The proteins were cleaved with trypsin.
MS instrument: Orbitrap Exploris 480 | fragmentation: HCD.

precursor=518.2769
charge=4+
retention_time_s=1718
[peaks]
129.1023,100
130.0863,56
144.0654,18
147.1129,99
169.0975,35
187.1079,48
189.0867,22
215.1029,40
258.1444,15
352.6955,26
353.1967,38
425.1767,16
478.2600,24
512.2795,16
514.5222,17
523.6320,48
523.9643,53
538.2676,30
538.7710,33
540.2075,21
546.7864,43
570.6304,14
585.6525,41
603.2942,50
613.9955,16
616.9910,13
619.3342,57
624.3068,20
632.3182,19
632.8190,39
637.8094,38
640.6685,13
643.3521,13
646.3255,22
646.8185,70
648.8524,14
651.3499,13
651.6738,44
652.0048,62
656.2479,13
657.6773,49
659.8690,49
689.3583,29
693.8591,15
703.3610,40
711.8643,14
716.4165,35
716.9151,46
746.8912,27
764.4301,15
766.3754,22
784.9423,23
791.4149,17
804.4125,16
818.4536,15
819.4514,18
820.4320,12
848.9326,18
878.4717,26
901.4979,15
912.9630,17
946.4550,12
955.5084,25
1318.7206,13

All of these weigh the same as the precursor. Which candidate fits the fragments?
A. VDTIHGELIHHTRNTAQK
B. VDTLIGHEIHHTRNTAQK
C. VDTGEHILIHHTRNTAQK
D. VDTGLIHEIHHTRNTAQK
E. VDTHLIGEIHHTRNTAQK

Choice C (VDTGEHILIHHTRNTAQK).

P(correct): 0.99
What each peak is: 147.1129 (y1) | 818.4536 (y7) | 955.5084 (y8) | 478.2600 (y8++) | 546.7864 (y9++) | 659.8690 (y11++) | 716.4165 (y12++) | 784.9423 (y13++) | 523.6320 (y13+++) | 585.6525 (y15+++) | 619.3342 (y16+++) | 657.6773 (y17+++) | 215.1029 (b2) | 129.1023 (y1-H2O) | 130.0863 (y1-NH3) | 258.1444 (y2-NH3) | 746.8912 (b13-NH3++) | 187.1079 (a2) | 425.1767 (internal TGEH) | 523.9643 (y13+++ M+1) | 716.9151 (y12++ M+1)